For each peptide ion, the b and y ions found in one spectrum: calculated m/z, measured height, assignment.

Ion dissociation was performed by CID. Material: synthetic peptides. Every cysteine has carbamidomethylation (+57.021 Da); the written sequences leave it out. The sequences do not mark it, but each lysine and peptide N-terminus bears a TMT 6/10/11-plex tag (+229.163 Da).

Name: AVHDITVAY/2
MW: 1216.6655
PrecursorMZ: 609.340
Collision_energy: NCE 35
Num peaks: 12
253.118 30 y2
326.684 30 b4 2+
383.226 110 b5 2+
433.750 230 b6 2+
453.234 20 y4
483.285 320 b7 2+
518.803 999 b8 2+
537.335 10 b3
652.362 30 b4
765.446 90 b5
866.493 50 b6
965.562 20 b7

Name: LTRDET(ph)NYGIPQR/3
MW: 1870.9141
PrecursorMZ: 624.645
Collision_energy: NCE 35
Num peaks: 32
175.119 20 y1
200.619 20 y3 2+
300.705 80 b3 2+
303.178 20 y2
343.254 130 b1
358.219 569 b4 2+
367.203 80 y6 2+
400.230 999 y3
422.740 430 b5 2+
424.225 60 y7 2+
444.302 80 b2
513.314 470 y4
514.732 80 y8 2+
570.336 959 y5
579.253 230 y9 2+
600.403 320 b3
636.766 60 y10 2+
651.800 549 b8 2+
680.311 509 b9 2+
714.817 120 y11 2+
715.430 140 b4
733.399 340 y6
736.853 729 b10 2+
765.341 60 y12 2+
785.379 60 b11 2+
844.473 40 b5
847.442 989 y7
849.409 460 b12 2+
1025.487 10 b6
1028.456 40 y8
1139.530 30 b7
1157.499 50 y9

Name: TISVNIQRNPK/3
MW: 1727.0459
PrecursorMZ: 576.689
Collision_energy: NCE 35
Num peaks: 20
237.168 36 y2 2+
331.218 178 b1
376.276 357 y1
436.269 36 y5 2+
444.302 143 b2
473.328 999 y2
531.334 214 b3
549.833 71 y7 2+
587.371 250 y3
599.367 107 y8 2+
628.370 321 b9 2+
630.402 214 b4
642.883 250 y9 2+
699.425 606 y10 2+
743.473 71 y4
744.445 571 b5
857.529 250 b6
984.615 36 y6
985.588 107 b7
1098.658 36 y7

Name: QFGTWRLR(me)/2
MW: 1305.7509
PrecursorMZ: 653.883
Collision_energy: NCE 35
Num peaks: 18
189.135 220 y1
302.219 230 y2
358.229 999 b1
373.227 10 y5 2+
401.738 30 y6 2+
458.320 130 y3
475.272 170 y7 2+
503.277 879 b6 2+
505.297 480 b2
559.819 689 b7 2+
562.319 290 b3
663.366 470 b4
745.447 120 y5
802.468 410 y6
849.446 310 b5
949.537 609 y7
1005.547 559 b6
1118.631 919 b7

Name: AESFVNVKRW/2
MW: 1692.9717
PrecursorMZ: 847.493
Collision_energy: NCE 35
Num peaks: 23
301.207 130 b1
361.198 40 y2
430.250 320 b2
466.287 20 y5 2+
515.822 40 y6 2+
517.282 130 b3
589.356 40 y7 2+
632.872 500 y8 2+
664.350 240 b4
667.398 240 b8 2+
697.393 90 y9 2+
718.456 190 y3
745.448 999 b9 2+
763.419 200 b5
817.525 490 y4
877.462 200 b6
931.568 270 y5
976.530 110 b7
1030.636 180 y6
1177.704 160 y7
1264.736 360 y8
1333.788 80 b8
1393.779 150 y9

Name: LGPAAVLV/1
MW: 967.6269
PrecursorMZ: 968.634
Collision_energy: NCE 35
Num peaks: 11
343.254 160 b1
400.276 180 b2
401.276 110 y4
472.313 10 y5
497.328 40 b3
568.366 370 b4
569.366 509 y6
626.387 30 y7
639.403 999 b5
738.471 869 b6
851.555 310 b7

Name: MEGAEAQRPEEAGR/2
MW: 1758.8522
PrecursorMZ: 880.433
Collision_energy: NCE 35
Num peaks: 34
303.178 250 y3
361.211 150 b1
432.220 380 y4
490.253 350 b2
507.260 80 y9 2+
547.275 80 b3
551.779 70 b8 2+
561.263 20 y5
571.781 20 y10 2+
600.306 20 b9 2+
618.312 160 b4
635.810 999 y12 2+
658.315 709 y6
664.827 140 b10 2+
700.332 70 y13 2+
729.348 170 b11 2+
747.354 729 b5
764.867 100 b12 2+
793.378 310 b13 2+
814.417 110 y7
818.392 140 b6
942.475 30 y8
946.450 190 b7
1013.512 460 y9
1102.551 460 b8
1142.555 30 y10
1199.604 40 b9
1213.592 30 y11
1270.613 250 y12
1328.647 470 b10
1399.656 30 y13
1457.689 589 b11
1528.726 40 b12
1585.748 190 b13

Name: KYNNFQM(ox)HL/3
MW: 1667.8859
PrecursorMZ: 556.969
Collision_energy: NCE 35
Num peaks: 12
269.161 120 y2
294.218 10 b1 2+
375.749 40 b2 2+
416.196 30 y3
432.771 30 b3 2+
489.792 90 b4 2+
541.740 260 y8 2+
563.326 70 b5 2+
627.356 649 b6 2+
691.323 20 y5
700.873 999 b7 2+
769.403 130 b8 2+